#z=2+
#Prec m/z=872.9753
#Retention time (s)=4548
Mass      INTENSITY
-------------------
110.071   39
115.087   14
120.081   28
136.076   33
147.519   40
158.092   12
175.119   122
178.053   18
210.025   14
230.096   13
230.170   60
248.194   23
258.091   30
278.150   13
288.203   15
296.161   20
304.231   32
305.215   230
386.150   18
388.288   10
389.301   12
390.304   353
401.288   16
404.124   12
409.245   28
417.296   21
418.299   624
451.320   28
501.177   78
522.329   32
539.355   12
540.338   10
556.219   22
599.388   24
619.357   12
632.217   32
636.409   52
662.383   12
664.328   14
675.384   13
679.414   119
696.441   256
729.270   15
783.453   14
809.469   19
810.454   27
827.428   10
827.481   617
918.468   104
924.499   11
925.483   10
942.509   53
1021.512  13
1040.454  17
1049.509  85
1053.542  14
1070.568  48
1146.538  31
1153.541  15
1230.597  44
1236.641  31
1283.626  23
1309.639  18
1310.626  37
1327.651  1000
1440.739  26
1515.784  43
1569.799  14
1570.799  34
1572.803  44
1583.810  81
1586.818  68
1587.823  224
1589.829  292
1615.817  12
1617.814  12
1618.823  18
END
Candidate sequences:
1. (tmtpro)-IPC(cam)QDMPPTLIR	99%
Formula: C70[13C]7H130N18[15N]2O21S2
Theoretical neutral mass: 1743.9336 Da
Intensity explained: 74%
Bond coverage: 10 of 11
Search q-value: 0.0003
Species: Mus musculus
Residues whose order the peaks leave open: P8-T9
Annotation:
- y1, 175.119
- y2, 288.203
- y3, 401.288
- y5, 599.388
- y6, 696.441
- y7, 827.481
- y8, 942.509
- y9, 1070.568
- y10, 1230.597
- y11, 1327.651
- y11²⁺, 664.328
- b1, 418.299
- b3, 675.384
- b5, 918.468
- b6, 1049.509
- y1-NH3, 158.092
- y6-NH3, 679.414
- y7-H2O, 809.469
- y7-NH3, 810.454
- y8-H2O, 924.499
- y8-NH3, 925.483
- y9-NH3, 1053.542
- y11-H2O, 1309.639
- y11-NH3, 1310.626
- a1, 390.304
- a6, 1021.512
- PC(cam)-CO internal, 230.096
- PC(cam) internal, 258.091
- PPT-H2O internal, 278.150
- PPT internal, 296.161
- PC(cam)Q internal, 386.150
- C(cam)QD internal, 404.124
- PPTL internal, 409.245
- PC(cam)QD internal, 501.177
- PPTLI internal, 522.329
- PC(cam)QDM internal, 632.217
- PC(cam)QDMP internal, 729.270
- cleaved tag, 305.215

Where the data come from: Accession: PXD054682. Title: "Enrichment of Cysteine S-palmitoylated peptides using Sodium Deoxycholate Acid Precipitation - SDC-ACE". The study covers Acyrthosiphon pisum and Mus musculus. Sample details: material: tissue membrane protein fraction (pooled TMT mix of six tissues); tmt channels: kidney, heart, brain, liver, brown adipose tissue, white adipose tissue (2 replicates each), tissue mixture; extract: SDC-ACE enriched de-palmitoylated peptides; method: TMTpro labelling, high pH RP fractionation, Orbitrap Exploris 480, HCD; fraction: high pH fraction 05. The digestion used trypsin. Fragmentation type: HCD.